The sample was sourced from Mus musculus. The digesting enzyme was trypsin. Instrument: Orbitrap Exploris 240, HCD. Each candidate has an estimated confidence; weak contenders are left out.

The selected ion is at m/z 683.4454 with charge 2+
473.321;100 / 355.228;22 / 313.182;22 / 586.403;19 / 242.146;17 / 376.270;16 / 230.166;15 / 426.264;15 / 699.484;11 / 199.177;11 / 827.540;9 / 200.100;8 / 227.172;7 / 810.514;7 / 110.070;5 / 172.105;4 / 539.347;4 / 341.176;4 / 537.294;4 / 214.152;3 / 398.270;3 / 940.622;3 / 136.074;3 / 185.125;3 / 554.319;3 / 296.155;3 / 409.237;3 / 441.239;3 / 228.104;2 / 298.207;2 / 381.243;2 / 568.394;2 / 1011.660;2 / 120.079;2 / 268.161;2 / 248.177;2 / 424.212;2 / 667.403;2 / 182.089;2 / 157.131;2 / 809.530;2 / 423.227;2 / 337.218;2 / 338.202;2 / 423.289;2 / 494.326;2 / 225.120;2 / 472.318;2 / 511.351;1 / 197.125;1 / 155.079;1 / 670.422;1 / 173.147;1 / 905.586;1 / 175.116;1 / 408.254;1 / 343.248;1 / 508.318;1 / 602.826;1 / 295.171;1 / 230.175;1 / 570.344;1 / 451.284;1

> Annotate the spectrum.
y1 at 376.270, y2 at 473.321, y3 at 586.403, y4 at 699.484, y5 at 827.540, y6 at 940.622, y7 at 1011.660, b2 at 227.172, b3 at 355.228, b4 at 426.264, b5 at 539.347, b6 at 667.403, y3-H2O at 568.394, y5-NH3 at 810.514, b3-H2O at 337.218, b3-NH3 at 338.202, b4-H2O at 408.254, b4-NH3 at 409.237, a2 at 199.177, a4 at 398.270, a5 at 511.351, internal-AI-CO at 157.131, internal-QA-CO at 172.105, internal-AI at 185.125, internal-QA at 200.100, internal-LQ-CO at 214.152, internal-LQ at 242.146, internal-LQA at 313.182, internal-QAIQ at 441.239, cleaved tag at 230.166

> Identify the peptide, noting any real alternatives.
ILQAIQLLPK[TMT6plex]
Confidence: 0.99